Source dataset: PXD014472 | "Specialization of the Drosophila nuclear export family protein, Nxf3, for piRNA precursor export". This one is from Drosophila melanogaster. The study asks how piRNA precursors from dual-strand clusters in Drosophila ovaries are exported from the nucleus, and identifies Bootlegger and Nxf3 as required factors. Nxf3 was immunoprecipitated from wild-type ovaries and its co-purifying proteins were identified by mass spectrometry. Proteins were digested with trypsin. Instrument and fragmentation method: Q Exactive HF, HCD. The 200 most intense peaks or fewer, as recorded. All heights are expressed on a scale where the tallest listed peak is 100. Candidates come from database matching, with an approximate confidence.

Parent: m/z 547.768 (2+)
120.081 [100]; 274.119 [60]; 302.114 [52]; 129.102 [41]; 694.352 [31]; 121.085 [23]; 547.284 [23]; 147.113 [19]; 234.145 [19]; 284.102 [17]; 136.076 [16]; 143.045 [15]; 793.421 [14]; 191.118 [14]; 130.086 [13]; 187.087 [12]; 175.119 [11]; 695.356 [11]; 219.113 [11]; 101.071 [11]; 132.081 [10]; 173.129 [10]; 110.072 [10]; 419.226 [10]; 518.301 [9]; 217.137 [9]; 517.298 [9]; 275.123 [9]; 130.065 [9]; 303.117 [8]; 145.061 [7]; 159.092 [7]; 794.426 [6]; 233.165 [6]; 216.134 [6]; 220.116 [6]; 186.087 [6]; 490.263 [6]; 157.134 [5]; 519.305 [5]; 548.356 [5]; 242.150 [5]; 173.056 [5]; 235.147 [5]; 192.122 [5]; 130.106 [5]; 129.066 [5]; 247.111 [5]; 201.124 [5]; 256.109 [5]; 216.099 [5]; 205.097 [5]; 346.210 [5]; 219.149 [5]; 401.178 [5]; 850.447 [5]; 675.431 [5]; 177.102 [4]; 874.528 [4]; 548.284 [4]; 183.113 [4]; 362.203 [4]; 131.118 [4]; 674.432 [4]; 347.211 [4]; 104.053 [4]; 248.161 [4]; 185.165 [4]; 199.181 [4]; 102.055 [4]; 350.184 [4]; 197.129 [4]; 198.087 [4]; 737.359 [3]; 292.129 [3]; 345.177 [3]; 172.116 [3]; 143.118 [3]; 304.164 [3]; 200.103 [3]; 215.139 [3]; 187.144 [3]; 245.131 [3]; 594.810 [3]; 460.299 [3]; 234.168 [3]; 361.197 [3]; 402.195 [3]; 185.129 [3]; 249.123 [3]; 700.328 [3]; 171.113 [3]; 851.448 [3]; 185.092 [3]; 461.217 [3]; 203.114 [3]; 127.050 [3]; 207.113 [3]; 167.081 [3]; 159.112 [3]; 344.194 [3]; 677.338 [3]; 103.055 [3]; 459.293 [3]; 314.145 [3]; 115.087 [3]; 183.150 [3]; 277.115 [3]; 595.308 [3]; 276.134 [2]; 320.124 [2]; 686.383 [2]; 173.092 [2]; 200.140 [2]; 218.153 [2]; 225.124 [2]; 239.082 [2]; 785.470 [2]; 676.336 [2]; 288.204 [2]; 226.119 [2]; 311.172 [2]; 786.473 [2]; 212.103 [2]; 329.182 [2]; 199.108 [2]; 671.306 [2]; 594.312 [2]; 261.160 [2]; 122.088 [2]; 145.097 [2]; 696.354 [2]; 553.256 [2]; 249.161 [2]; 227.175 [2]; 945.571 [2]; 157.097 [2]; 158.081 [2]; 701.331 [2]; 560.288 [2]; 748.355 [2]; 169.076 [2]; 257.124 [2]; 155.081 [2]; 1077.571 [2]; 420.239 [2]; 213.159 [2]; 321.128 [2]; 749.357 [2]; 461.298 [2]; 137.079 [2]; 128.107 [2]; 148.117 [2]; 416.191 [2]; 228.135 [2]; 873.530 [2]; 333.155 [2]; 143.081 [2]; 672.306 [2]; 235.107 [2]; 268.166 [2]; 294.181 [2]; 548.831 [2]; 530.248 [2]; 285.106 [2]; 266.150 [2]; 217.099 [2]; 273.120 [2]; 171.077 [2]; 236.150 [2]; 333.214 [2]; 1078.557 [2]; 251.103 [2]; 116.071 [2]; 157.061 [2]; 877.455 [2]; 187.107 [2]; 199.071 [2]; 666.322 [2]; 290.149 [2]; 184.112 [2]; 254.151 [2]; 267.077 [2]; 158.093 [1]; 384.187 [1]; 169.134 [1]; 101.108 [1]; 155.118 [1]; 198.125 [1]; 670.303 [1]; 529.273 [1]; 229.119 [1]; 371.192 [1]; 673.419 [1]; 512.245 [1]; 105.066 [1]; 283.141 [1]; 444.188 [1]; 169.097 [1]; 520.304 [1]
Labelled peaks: 101.07 -> Imm-Q; 101.11 -> Imm-K; 120.08 -> Imm-F; 121.09 -> Imm-F isotope; 122.09 -> Imm-F 2nd isotope; 129.07 -> internal-GA; 129.10 -> y1-H2O; 130.09 -> y1-NH3; 130.11 -> y1-H2O isotope; 147.11 -> y1; 148.12 -> y1 isotope; 158.09 -> internal-GQ-CO; 159.09 -> Imm-W; 177.10 -> internal-FG-CO; 186.09 -> internal-GQ; 198.09 -> internal-QS-H2O; 205.10 -> internal-FG; 216.10 -> internal-QS; 216.13 -> y2-H2O; 217.10 -> internal-QS isotope; 234.15 -> y2; 235.15 -> y2 isotope; 236.15 -> y2 2nd isotope; 257.12 -> internal-AGQ; 273.12 -> internal-GQS; 274.12 -> a2; 275.12 -> a2 isotope; 276.13 -> internal-FGA; 284.10 -> b2-H2O; 285.11 -> b2-H2O isotope; 302.11 -> b2; 303.12 -> b2 isotope; 304.16 -> internal-VFG; 314.15 -> internal-GAGQ; 333.16 -> internal-FGAG; 344.19 -> y3-H2O; 345.18 -> y3-NH3; 362.20 -> y3; 401.18 -> b3; 402.20 -> y4-NH3; 419.23 -> y4; 490.26 -> y5; 529.27 -> y6-H2O; 676.34 -> y7-H2O; 694.35 -> y7; 695.36 -> y7 isotope; 696.35 -> y7 2nd isotope; 793.42 -> y8; 794.43 -> y8 isotope
Peptide: DWVFGAGQSK
Certainty: 99%
Elemental formula: C50H71N13O15; Intensity explained: 51%; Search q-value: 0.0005; Taxon: Drosophila melanogaster; Order not fixed by the main ion series: D1-W2, F4-G5